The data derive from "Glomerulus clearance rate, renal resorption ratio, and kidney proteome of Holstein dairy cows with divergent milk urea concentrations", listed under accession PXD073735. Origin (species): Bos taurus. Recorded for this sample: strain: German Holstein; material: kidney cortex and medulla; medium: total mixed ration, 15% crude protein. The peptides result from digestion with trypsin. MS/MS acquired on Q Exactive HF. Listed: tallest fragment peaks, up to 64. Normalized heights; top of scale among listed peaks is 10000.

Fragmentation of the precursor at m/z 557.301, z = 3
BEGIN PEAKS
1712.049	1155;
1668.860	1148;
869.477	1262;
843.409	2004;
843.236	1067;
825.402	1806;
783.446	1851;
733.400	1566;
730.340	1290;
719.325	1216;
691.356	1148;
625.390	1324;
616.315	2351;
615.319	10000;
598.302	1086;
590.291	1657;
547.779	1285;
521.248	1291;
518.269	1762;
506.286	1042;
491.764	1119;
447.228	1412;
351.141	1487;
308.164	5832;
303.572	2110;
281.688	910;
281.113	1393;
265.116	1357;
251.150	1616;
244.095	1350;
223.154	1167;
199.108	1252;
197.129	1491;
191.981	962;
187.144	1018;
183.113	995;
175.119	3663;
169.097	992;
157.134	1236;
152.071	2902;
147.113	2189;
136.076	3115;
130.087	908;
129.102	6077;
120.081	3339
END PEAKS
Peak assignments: 175.119: y1; 447.228: y4; 518.269: y5; 308.164: y6++; 615.319: b6; 730.340: b7; 843.409: b8; 598.302: y6-NH3; 197.129: b2-H2O; 825.402: b8-H2O; 187.144: a2
Peptide matches:
1) LTQQGSDLIVPAGSQR (prob. 90%)
Modified residues: none; Intensity explained: 36%; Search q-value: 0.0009